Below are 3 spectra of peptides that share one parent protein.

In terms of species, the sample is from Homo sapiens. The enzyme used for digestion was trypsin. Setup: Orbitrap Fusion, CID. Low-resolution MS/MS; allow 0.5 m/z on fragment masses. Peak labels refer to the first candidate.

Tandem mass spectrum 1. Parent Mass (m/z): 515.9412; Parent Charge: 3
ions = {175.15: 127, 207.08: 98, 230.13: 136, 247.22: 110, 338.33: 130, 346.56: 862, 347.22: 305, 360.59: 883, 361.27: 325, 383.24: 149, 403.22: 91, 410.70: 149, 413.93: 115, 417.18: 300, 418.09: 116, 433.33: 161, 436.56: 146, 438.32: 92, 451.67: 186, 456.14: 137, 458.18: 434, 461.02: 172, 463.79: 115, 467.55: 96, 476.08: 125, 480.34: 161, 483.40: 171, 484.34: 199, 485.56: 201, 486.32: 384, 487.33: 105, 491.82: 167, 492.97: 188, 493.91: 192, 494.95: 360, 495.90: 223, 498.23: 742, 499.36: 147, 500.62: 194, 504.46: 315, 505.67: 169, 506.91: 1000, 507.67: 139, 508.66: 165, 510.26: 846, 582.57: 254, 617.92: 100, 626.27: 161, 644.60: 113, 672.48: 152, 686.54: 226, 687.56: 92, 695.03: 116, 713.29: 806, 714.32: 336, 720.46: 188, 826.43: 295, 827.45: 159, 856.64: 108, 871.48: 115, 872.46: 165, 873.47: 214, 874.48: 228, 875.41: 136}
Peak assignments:
- y1 +R, 175.15
- y3 +AH, 383.24
- y5 +NE, 626.27
- y6 +S, 713.29
- y7 +I, 826.43
- y7²⁺, 413.93
- b2 +[+229.1629]-QQ, 486.32
- b4 +PH, 720.46
- b4²⁺, 360.59
- b5²⁺ +I, 417.18
- b6²⁺ +S, 461.02
- b8²⁺ +NE, 582.57
- b9²⁺ +A, 617.92
- b10²⁺ +H, 686.54
- a2 or b10³⁺, 458.18
- parent-H2O³⁺, 510.26
- b2 isotope, 487.33
- y6 isotope, 714.32
- y7 isotope, 827.45
Matches: {"[+229.1629]-QQPHISNEAHR": 0.99}

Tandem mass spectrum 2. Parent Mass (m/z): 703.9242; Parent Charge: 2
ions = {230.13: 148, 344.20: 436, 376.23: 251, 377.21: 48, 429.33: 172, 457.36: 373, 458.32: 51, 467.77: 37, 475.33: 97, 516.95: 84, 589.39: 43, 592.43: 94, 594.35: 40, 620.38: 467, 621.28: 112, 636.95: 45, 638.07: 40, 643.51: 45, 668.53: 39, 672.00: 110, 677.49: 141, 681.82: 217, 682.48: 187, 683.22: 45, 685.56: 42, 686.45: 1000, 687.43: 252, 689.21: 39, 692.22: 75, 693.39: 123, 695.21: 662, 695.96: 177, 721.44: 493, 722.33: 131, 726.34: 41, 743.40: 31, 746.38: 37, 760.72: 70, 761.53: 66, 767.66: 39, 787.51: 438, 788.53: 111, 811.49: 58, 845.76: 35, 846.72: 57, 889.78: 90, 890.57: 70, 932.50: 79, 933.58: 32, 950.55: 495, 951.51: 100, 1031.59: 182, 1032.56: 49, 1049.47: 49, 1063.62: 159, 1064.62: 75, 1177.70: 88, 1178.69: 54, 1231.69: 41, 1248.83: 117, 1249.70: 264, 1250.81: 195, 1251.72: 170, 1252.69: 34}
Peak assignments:
- y1 +K[+229.1629], 376.23
- y2 +V, 475.33
- y3 +N, 589.39
- y4 +P, 686.45
- y5 +T, 787.51
- y6 +Y, 950.55
- y7 +L, 1063.62
- b1 +[+229.1629]-N, 344.20
- b3 +LY, 620.38
- b4 +T, 721.44
- b6 +PN, 932.50
- b7 +V, 1031.59
- y4-H2O, 668.53
- a2, 429.33
- a3, 592.43
- a4, 693.39
- b2 or y2-H2O, 457.36
- parent-H2O²⁺, 695.21
- y1 isotope, 377.21
- b3 isotope, 621.28
- y4 isotope, 687.43
- b4 isotope, 722.33
- y5 isotope, 788.53
- y6 isotope, 951.51
- b7 isotope, 1032.56
- y7 isotope, 1064.62
Matches: {"[+229.1629]-NLYTPNVK[+229.1629]": 0.99}

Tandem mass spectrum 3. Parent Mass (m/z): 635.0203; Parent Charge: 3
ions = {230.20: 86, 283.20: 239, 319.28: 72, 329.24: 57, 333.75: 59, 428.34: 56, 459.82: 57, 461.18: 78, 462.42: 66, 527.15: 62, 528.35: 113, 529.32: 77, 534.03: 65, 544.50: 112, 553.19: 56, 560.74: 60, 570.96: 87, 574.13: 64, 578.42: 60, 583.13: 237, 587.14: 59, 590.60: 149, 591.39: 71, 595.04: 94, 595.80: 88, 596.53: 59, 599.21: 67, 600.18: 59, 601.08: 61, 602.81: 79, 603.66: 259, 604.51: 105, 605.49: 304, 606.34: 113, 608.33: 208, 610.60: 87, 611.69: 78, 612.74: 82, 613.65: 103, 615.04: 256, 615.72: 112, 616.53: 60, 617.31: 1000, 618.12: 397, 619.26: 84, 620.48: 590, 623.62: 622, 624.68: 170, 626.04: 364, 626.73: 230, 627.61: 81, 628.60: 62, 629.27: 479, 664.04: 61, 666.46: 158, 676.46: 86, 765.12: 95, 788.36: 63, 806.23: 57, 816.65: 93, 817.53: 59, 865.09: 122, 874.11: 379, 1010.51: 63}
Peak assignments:
- y4²⁺, 283.20
- b10²⁺, 605.49
- b13²⁺ +EHR, 816.65
- b13³⁺, 544.50
- b14²⁺ +P, 865.09
- y6 or b5, 765.12
Matches: {"[+229.1629]-VVTHVQSGTAEHRPR": 0.99}

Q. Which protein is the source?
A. Protein TANC1 (TANC1, Q9C0D5).